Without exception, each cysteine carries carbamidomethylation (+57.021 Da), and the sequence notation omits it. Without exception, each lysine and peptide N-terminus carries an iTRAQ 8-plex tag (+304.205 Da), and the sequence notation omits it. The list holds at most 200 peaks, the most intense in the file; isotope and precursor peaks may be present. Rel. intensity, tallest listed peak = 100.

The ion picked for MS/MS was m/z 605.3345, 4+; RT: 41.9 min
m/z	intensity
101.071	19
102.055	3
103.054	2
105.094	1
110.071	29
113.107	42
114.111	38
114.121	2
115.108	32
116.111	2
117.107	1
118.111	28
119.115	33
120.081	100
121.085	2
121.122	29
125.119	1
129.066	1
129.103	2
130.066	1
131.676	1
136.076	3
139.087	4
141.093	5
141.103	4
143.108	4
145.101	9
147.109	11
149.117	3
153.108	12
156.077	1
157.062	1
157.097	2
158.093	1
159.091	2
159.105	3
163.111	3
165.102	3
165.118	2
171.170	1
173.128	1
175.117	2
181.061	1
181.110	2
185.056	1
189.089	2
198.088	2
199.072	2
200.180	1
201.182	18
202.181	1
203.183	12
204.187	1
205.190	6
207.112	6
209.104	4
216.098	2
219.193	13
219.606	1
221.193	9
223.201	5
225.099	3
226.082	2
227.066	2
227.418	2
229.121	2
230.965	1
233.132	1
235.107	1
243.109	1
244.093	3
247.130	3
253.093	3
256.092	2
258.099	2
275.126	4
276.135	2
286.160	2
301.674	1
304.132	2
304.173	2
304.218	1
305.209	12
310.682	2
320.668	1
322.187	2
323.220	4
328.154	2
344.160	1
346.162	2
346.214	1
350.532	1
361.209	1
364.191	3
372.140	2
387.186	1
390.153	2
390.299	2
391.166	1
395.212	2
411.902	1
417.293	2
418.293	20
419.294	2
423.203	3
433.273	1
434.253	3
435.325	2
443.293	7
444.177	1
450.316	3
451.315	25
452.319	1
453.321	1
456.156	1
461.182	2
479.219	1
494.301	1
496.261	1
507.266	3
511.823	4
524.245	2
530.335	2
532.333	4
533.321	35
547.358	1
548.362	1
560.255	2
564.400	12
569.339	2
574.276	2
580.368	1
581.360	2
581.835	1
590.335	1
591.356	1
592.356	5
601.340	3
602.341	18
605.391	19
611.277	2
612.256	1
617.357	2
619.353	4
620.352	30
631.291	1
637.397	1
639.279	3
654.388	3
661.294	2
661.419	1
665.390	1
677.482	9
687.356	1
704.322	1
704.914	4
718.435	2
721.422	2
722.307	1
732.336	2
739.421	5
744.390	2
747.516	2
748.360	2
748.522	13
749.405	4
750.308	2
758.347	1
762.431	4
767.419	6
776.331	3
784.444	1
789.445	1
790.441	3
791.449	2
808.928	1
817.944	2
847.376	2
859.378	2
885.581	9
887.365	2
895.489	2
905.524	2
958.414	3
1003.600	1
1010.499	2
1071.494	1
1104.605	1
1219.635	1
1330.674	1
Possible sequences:
* LDSFQDTGIDHHALLK (secure, 99%)
Molecular formula: C94[13C]14H172N28[15N]2O32
Calculated monoisotopic mass: 2417.3164 Da
Error: -3.1 ppm
Bonds covered: 14 of 15
From protein: Nucleobindin 2 (NUCB2, A0A452G1R9)
Taxon: Capra hircus
Peak assignments: 101.071 is Q immonium, 110.071 is H immonium, 113.107 is reporter ion, 114.111 is reporter ion, 114.121 is reporter ion, 115.108 is reporter ion, 116.111 is reporter ion, 117.107 is reporter ion, 118.111 is reporter ion, 119.115 is reporter ion, 121.122 is reporter ion, 181.110 is internal-HA-CO, 207.112 is internal-SF-CO, 209.104 is internal-HA, 216.098 is internal-QD-CO, 225.099 is internal-DH-CO, 235.107 is internal-SF, 244.093 is internal-QD, 247.130 is internal-HH-CO, 253.093 is internal-DH, 275.126 is internal-HH, 276.135 is internal-FQ, 305.209 is cleaved tag, 322.187 is internal-HAL, 346.162 is internal-HHA, 387.186 is internal-DTGI, 390.153 is internal-DHH, 390.299 is a1+, 418.293 is b1+, 419.294 is b1+ isotope, 443.293 is y5++, 451.315 is y1+, 452.319 is y1+ isotope, 511.823 is y6++, 533.321 is b2+, 564.400 is y2+, 569.339 is y7++, 592.356 is a3+, 602.341 is b3-H2O+, 617.357 is y8-NH3++, 620.352 is b3+, 654.388 is y9++, 677.482 is y3+, 704.914 is y10++, 739.421 is a4+, 748.522 is y4+, 749.405 is b4-H2O+, 762.431 is y11++, 767.419 is b4+, 817.944 is y12-NH3++, 885.581 is y5+, 895.489 is b5+, 1010.499 is b6+

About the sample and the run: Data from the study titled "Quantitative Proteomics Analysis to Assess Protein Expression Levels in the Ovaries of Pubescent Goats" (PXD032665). This sample is of Capra hircus origin. Conditions of this sample: strain: Anhui white goat; material: ovary; itraq mix: prepubertal and pubertal ovaries. Protein cleavage by trypsin. Tandem mass spectra were obtained on Q Exactive HF.